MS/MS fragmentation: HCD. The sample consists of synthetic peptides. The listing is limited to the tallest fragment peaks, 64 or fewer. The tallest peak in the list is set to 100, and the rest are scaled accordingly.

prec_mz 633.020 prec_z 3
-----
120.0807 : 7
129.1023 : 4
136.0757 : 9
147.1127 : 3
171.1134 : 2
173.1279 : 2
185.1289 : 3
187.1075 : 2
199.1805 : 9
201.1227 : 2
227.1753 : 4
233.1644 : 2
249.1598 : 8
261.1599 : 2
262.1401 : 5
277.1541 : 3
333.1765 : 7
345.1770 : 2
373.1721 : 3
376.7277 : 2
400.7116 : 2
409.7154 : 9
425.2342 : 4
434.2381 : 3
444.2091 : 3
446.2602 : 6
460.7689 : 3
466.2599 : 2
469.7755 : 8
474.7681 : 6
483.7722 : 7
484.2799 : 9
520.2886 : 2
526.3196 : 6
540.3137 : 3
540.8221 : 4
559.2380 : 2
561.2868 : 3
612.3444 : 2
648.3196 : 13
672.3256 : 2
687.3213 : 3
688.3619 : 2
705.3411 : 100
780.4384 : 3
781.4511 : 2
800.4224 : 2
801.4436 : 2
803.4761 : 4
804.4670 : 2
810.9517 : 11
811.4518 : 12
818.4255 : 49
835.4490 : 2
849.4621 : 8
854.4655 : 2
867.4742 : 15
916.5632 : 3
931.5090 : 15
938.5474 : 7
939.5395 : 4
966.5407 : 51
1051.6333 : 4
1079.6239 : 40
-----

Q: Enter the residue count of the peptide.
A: 17 residues long.

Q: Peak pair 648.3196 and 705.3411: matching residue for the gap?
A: Peak-to-peak difference 57.0215; matches glycine (G), residue mass 57.0215.

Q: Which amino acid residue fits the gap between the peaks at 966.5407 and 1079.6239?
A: A gap of 113.0832 fits leucine or isoleucine (L/I), residue mass 113.0841.

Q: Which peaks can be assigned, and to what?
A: 147.11 is y1 +K | 262.14 is y2 +D | 333.18 is y3 +A | 446.26 is y4 +I | 561.29 is y5 +D | 648.32 is y6 +S | 705.34 is y7 +G | 818.43 is y8 +I | 409.72 is y8^2 | 931.51 is y9 +L | 466.26 is y9^2 | 810.95 is y15^2 | 277.15 is b2 +YI | 520.29 is b4 +SR | 780.44 is b6 +LF | 867.47 is b7 +S | 434.24 is b7^2 | 966.54 is b8 +V | 483.77 is b8^2 | 1079.62 is b9 +L | 540.31 is b9^2 | 129.10 is y1-H2O | 400.71 is y8-H2O^2 | 849.46 is b7-H2O | 425.23 is b7-H2O^2 | 474.77 is b8-H2O^2 | 249.16 is a2 | 938.55 is a8 | 1051.63 is a9 | 171.11 is internal IG | 173.13 is internal IS-CO | 185.13 is internal IA | 187.11 is internal SV | 199.18 is internal LI-CO | 201.12 is internal IS | 227.18 is internal LI | 233.16 is internal LF-CO | 261.16 is internal LF | 373.17 is internal IGSD | 120.08 is imm F | 136.08 is imm Y | 811.45 is y15^2+i

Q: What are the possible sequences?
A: YISRLFSVLIGSDIADK
Assignment confidence: 0.99

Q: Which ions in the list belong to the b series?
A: b2, b4, b6, b7, b8 and b9.